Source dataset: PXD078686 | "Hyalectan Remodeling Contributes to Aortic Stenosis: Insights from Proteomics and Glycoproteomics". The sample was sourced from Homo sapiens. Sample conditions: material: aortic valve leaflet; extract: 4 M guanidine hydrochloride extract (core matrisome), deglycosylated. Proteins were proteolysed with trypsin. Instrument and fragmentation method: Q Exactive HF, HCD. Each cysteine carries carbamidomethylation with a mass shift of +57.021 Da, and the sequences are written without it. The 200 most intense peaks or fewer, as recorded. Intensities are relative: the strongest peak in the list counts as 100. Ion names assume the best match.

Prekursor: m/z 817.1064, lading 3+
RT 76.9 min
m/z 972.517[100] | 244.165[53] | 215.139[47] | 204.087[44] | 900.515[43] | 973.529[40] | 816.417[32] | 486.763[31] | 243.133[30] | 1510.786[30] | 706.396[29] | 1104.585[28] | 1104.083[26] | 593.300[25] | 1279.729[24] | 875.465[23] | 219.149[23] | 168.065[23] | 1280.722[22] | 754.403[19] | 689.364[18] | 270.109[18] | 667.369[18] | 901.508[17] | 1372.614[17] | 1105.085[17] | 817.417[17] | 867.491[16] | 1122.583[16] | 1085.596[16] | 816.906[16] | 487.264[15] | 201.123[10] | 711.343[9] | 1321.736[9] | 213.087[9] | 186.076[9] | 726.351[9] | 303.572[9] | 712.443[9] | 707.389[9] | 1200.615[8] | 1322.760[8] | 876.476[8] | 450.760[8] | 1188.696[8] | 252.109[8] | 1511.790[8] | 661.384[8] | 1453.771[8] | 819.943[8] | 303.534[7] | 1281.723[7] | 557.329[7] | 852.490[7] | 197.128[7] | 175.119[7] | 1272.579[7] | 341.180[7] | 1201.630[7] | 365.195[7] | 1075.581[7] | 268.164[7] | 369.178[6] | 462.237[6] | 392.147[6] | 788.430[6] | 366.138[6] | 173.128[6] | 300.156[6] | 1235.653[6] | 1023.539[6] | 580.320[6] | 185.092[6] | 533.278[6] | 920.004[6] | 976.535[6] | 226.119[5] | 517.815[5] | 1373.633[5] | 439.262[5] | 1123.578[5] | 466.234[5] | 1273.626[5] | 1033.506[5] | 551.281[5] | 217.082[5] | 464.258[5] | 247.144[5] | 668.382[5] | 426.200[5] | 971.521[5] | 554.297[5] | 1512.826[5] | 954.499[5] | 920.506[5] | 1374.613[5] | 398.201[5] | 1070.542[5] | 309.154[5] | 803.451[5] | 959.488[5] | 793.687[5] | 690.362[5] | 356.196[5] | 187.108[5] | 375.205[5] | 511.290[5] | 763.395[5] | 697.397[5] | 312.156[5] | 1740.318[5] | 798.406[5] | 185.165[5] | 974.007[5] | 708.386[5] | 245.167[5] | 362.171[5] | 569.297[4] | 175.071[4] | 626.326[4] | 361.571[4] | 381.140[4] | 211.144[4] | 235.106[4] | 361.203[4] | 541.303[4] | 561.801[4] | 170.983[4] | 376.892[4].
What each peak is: y2 +PK at 244.165, y3 +M at 375.205, y4 +S at 462.237, y6 +NL at 689.364, y7 +V at 788.430, y8 +S at 875.465, y9 +P at 972.517, y9(2+) at 486.763, y10 +L at 1085.596, y11 +D at 1200.615, y14 +PGV at 1453.771, y15 +G at 1510.786, y16(2+) +K at 819.943, y18(2+) +SL at 920.004, y21(2+) +PDV at 1075.581, y22(2+) +G at 1104.083, b2 +LE at 243.133, b3 +G at 300.156, y9-H2O at 954.499, y17-H2O(2+) at 867.491, b6-H2O at 593.300, a2 at 215.139, internal SL-CO at 173.128, internal PS at 185.092, internal VS at 187.108, internal SL at 201.123, internal LP at 211.144, internal PD at 213.087, internal GPD at 270.109, internal PDV at 312.156, internal GPDV at 369.178, internal PSVN at 398.201, internal PSVNL at 511.290, y2 isotope at 245.167, y9(2+) isotope at 487.264, y6 isotope at 690.362, y8 isotope at 876.476, y18(2+) isotope at 920.506, y9 isotope at 973.529, y22(2+) isotope at 1104.585, y22(2+) 2nd isotope at 1105.085, y15 isotope at 1511.790
Best match: LEGPDVSLKGPGVDLPSVNLSMPK [almost certain]
Mods: none; Calculated monoisotopic mass: 2448.2934 Da; Intensity explained: 47%; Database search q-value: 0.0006; Source protein: Neuroblast differentiation-associated protein AHNAK (AHNAK, Q09666); Protein positions: 5273-5296; Neutral mass: 2448.297 Da